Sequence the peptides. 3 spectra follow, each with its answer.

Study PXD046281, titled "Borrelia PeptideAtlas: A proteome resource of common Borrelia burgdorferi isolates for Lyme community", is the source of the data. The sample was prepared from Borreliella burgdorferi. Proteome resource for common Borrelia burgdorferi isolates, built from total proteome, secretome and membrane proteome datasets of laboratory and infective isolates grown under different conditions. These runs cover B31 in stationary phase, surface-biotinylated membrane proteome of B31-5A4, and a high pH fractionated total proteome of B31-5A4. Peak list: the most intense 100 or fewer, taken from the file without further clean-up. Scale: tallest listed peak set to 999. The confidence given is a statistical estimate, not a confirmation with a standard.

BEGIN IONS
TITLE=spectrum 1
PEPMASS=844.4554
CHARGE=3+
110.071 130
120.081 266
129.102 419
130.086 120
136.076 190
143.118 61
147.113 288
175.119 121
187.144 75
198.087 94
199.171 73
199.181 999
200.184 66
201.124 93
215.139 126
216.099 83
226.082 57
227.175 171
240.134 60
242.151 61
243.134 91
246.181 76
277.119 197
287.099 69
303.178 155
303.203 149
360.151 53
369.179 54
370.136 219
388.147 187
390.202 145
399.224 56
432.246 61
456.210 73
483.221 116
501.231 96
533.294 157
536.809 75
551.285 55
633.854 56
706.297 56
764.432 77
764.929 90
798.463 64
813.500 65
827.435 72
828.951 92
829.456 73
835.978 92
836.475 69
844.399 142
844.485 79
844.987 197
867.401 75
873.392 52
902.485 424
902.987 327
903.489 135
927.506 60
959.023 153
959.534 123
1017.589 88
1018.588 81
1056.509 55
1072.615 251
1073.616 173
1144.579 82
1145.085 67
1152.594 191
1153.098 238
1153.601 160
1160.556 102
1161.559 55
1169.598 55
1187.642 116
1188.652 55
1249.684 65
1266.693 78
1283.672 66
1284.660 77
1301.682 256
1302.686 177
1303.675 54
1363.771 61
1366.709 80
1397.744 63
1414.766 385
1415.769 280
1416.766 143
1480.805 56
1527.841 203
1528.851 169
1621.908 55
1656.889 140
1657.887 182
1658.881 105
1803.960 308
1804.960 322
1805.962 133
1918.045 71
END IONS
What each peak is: 120.081 -> Imm-F, 129.102 -> y1-H2O, 130.086 -> y1-NH3, 147.113 -> y1, 187.144 -> int. TI-CO, 198.087 -> int. NT-H2O, 199.181 -> a2, 200.184 -> a2 M+1, 215.139 -> int. TI, 216.099 -> int. NT, 227.175 -> b2, 243.134 -> int. EI, 246.181 -> y2, 277.119 -> int. FE, 287.099 -> int. GDN, 303.203 -> y3, 388.147 -> int. GDNT, 390.202 -> int. IFE, 399.224 -> b4, 432.246 -> y4, 533.294 -> y5, 536.809 -> y10^2, 764.432 -> y14^2, 764.929 -> y14^2 M+1, 828.951 -> y15^2, 829.456 -> y15^2 M+1, 902.485 -> y16^2, 902.987 -> y16^2 M+1, 903.489 -> y16^2 M+2, 959.023 -> y17^2, 959.534 -> y17^2 M+1, 1072.615 -> y10, 1073.616 -> y10 M+1, 1152.594 -> y21^2, 1153.098 -> y21^2 M+1, 1153.601 -> y21^2 M+2, 1187.642 -> y11, 1188.652 -> y11 M+1, 1283.672 -> y12-H2O, 1284.660 -> y12-NH3, 1301.682 -> y12, 1302.686 -> y12 M+1, 1303.675 -> y12 M+2, 1397.744 -> y13-NH3, 1414.766 -> y13, 1415.769 -> y13 M+1, 1416.766 -> y13 M+2, 1527.841 -> y14, 1528.851 -> y14 M+1, 1656.889 -> y15, 1657.887 -> y15 M+1, 1658.881 -> y15 M+2, 1803.960 -> y16, 1804.960 -> y16 M+1, 1805.962 -> y16 M+2
Peptide: LIGDNTIFEIINDNRVGITEGVK with an M+1 precursor
Confidence in the match: 0.90

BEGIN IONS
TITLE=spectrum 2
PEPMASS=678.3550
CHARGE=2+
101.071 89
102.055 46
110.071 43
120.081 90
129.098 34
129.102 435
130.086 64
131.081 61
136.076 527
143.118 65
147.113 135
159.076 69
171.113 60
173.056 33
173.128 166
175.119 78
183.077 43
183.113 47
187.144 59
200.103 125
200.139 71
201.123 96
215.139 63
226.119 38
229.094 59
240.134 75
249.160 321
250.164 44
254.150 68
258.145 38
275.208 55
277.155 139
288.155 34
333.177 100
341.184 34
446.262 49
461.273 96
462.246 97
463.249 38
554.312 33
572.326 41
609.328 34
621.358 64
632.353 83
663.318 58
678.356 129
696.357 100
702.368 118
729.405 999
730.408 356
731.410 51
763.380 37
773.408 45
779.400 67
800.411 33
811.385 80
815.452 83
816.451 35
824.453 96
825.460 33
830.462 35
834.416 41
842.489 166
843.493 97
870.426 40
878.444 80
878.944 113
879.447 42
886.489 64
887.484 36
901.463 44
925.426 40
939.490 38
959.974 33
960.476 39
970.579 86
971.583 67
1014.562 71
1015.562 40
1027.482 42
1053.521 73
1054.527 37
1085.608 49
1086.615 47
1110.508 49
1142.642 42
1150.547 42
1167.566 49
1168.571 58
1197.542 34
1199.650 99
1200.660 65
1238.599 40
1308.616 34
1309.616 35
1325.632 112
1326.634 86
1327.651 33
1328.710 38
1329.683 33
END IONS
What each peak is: 175.119 -> y1, 462.246 -> y3, 463.249 -> y3 M+1, 632.353 -> y5, 729.405 -> y6, 730.408 -> y6 M+1, 731.410 -> y6 M+2, 842.489 -> y7, 843.493 -> y7 M+1, 970.579 -> y8, 971.583 -> y8 M+1, 1085.608 -> y9, 1086.615 -> y9 M+1, 1199.650 -> y10, 1200.660 -> y10 M+1
Peptide: [+42.0106]-E[-18.0106]NDKLPGIWTR with an M+3 precursor
Confidence in the match: 0.99

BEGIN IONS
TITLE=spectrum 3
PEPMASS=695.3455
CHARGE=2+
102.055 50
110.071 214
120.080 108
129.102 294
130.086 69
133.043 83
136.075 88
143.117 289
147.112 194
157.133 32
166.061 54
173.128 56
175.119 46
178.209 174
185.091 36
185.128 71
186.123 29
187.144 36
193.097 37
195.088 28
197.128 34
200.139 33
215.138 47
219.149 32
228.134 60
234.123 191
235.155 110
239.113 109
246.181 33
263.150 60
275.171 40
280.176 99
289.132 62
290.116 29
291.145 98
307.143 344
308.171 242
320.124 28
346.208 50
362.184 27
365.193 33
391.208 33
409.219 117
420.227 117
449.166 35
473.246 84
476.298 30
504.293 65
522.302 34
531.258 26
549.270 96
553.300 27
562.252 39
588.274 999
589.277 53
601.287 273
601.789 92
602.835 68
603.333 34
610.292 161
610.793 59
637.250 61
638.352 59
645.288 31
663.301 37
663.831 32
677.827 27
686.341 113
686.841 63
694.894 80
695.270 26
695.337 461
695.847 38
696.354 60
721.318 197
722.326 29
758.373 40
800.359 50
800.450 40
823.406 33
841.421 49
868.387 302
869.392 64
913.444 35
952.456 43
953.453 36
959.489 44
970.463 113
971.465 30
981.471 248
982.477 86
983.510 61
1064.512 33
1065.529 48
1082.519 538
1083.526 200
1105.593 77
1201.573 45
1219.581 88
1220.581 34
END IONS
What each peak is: 110.071 -> Imm-H, 129.102 -> y1-H2O, 130.086 -> y1-NH3, 136.075 -> Imm-Y, 143.117 -> a1, 147.112 -> y1, 280.176 -> a2, 291.145 -> b2-NH3, 308.171 -> b2, 391.208 -> b3-H2O, 409.219 -> b3, 504.293 -> b4-H2O, 522.302 -> b4, 601.287 -> y9-H2O^2, 601.789 -> y9-H2O^2 M+1, 610.292 -> y9^2, 610.793 -> y9^2 M+1, 686.341 -> p-H2O^2, 686.841 -> p-H2O^2 M+1, 695.337 -> p^2, 695.847 -> p^2 M+1, 696.354 -> p^2 M+2, 868.387 -> y6, 869.392 -> y6 M+1, 981.471 -> y7, 982.477 -> y7 M+1, 1064.512 -> y8-H2O, 1082.519 -> y8, 1083.526 -> y8 M+1, 1201.573 -> y9-H2O, 1219.581 -> y9, 1220.581 -> y9 M+1
Peptide: [+42.0106]-KHTIHIY[+79.9663]N[+0.9840]IK
Confidence in the match: 0.90